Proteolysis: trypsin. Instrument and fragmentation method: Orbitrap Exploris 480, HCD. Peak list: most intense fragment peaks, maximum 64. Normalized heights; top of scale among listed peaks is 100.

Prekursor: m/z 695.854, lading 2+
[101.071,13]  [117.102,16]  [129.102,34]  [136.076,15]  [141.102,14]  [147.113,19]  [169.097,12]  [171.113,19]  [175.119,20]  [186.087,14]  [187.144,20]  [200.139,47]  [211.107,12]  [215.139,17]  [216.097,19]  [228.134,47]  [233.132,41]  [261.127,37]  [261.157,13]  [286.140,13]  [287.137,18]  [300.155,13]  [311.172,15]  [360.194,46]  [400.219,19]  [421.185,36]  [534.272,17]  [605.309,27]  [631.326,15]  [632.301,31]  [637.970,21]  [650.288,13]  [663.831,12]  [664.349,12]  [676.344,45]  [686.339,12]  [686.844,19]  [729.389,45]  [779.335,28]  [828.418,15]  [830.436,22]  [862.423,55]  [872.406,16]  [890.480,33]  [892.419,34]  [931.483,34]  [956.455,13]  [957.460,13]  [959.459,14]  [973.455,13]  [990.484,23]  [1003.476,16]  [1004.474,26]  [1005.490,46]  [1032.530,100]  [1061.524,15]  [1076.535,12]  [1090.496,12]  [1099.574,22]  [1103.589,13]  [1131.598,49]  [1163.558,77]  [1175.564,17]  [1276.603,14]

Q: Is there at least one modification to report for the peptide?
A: Yes, oxidation on M9.

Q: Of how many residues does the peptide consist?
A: Its length is 12 residues.

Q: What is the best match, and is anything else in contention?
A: VQSALLEAM[+15.9949]QER
Confidence: 98%
Next best: nothing close

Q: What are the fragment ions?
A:
175.119: y1 +R
650.288: y5
779.335: y6 +E
892.419: y7 +L
1005.490: y8 +L
1076.535: y9 +A
1163.558: y10 +S
228.134: b2 +VQ
287.137: y2-NH3
828.418: y7-CH4SO
1099.574: y10-CH4SO
211.107: b2-NH3
200.139: a2
686.844: precursor-H2O^2
101.071: immonium Q
Likely also present: LTNAQWAAIC[+57.0215]NK [z=2] - y1 147.113, b2 215.139, y2 261.157, b4 400.219, y3 421.185, y4 534.272, y5 605.309, y6 676.344, y7 862.423, y8 990.484, y10 1175.564, y11 1276.603